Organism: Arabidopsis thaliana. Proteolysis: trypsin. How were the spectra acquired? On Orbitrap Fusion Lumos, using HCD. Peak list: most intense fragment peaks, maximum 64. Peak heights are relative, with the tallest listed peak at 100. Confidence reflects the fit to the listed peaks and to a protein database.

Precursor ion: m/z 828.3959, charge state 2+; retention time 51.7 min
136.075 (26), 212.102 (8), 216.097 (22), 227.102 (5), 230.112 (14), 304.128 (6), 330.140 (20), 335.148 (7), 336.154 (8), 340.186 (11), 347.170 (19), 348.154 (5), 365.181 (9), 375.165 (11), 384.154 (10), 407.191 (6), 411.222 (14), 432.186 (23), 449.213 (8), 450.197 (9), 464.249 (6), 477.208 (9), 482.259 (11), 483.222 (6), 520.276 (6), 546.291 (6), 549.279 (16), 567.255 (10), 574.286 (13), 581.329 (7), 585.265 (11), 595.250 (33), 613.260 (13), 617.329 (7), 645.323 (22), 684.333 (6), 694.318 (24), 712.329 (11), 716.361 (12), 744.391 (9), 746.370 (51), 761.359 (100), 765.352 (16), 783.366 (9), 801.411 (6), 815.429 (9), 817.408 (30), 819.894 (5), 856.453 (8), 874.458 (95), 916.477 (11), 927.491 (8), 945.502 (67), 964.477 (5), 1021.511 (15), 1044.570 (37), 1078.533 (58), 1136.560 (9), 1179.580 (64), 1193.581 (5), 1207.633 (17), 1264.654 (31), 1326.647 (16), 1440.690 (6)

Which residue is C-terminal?
R, that is, arginine.

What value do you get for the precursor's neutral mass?
(m/z − 1.00728) × 2 = 1654.777 Da.

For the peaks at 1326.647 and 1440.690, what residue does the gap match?
Taking the difference yields 114.043, in agreement with asparagine (N), residue mass 114.043.

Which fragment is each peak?
761.36 y6 | 1179.58 y10 | 1078.53 y9 | 216.10 b2 | 330.14 b3 | 1326.65 y11 | 549.28 y4 | 1021.51 y8 | 712.33 y12-NH3^2 | 477.21 b4 | 449.21 a4 | 335.15 y2 | 1440.69 y12

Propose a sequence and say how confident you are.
{"TNNFTGFLPDTIC(cam)R": "99%"}

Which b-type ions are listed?
b2, b3 and b4.

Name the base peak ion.
The peak at m/z 761.359 is the ion y6, which here means the last 6 residues (PDTICR), charge 1+.